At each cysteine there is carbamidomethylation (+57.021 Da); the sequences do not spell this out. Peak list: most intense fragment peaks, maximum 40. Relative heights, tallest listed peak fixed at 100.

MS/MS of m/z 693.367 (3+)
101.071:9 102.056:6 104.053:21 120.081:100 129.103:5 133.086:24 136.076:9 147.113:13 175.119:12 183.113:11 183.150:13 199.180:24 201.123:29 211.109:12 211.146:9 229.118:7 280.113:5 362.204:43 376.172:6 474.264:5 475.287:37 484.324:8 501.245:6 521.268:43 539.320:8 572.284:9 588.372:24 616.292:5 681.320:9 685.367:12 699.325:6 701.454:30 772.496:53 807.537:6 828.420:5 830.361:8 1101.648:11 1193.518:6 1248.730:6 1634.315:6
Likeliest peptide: EVEVNQMFTDIALIISQK
P(correct): 99%
Theoretical neutral mass: 2077.0765 Da | Share of listed intensity explained: 66% | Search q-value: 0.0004 | Neutral mass: 2077.079 Da
Fragment annotation: 147.113 = y1 | 362.204 = y3 | 475.287 = y4 | 588.372 = y5 | 701.454 = y6 | 772.496 = y7 | 1101.648 = y10 | 1248.730 = y11 | 229.118 = b2 | 699.325 = b6 | 830.361 = b7 | 1193.518 = b10 | 129.103 = y1-18 | 211.109 = b2-18 | 681.320 = b6-18 | 102.056 = a1 | 201.123 = a2 | 101.071 = Q immonium | 104.053 = M immonium | 120.081 = F immonium

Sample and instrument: The sample is from Trypanosoma brucei. Proteolysis was carried out with trypsin. Instrument used: Q Exactive. Charge deconvolution was applied to those fragments whose charge was readable.